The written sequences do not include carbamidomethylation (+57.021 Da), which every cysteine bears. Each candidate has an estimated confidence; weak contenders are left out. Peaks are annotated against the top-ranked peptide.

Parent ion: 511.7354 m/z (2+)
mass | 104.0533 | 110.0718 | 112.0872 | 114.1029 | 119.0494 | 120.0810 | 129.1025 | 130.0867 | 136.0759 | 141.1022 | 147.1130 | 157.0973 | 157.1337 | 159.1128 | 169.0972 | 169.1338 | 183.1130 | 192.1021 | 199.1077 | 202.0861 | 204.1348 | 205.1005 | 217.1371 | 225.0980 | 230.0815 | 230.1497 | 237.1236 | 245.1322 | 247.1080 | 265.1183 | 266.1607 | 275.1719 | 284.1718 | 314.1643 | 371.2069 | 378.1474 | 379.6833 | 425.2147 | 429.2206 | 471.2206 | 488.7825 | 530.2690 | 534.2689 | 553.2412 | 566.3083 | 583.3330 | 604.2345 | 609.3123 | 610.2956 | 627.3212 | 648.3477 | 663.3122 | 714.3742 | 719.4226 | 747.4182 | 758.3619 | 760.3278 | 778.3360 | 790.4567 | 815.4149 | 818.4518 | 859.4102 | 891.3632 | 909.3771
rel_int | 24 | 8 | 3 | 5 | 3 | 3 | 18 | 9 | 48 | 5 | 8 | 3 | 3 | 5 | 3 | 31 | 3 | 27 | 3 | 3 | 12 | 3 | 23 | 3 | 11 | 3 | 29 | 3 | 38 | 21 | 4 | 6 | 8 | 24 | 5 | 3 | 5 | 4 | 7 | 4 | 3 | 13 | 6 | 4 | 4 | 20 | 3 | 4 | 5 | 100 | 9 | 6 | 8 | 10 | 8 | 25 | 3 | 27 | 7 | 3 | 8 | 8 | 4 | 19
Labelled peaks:
m/z 104.05: imm. M
m/z 110.07: imm. H
m/z 129.10: y1-H2O
m/z 130.09: y1-NH3
m/z 136.08: imm. Y
m/z 147.11: y1
m/z 217.14: a2
m/z 245.13: b2
m/z 266.16: y2-H2O
m/z 284.17: y2
m/z 371.21: y3
m/z 534.27: y4
m/z 663.31: y5
m/z 760.33: y6-H2O
m/z 778.34: y6
m/z 891.36: y7-H2O
m/z 909.38: y7
Interpretation: IMDEYSHK (prob. 99%)
PTMs: none
Elemental formula: C44H67N11O15S
Precursor mass error: +2.3 ppm
Share of listed intensity explained: 30%
Bond coverage: 7 of 7
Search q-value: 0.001
Protein's organism: Clostridioides difficile
Order not shown by the fragments: none

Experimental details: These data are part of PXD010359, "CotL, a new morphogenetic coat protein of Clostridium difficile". Species sampled: Clostridioides difficile 630. Conditions of this sample: strain: 630; material: spores; extract: total spore proteins, urea 8 M. Digested with trypsin. Run on Q Exactive HF, fragmented with HCD.